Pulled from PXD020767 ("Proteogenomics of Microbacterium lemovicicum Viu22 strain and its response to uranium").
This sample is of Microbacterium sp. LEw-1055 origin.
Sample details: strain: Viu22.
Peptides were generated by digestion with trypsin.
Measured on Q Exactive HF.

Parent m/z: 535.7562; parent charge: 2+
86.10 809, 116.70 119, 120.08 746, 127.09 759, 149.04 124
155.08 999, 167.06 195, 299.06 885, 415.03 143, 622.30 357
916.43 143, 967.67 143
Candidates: {"GPFFGEFGGR": 0.60}
Precursor neutral mass: 1069.498 Da
Annotated peaks: 155.08 = b2, 127.09 = a2, 120.08 = imm(F), 622.30 = y6, 916.43 = y8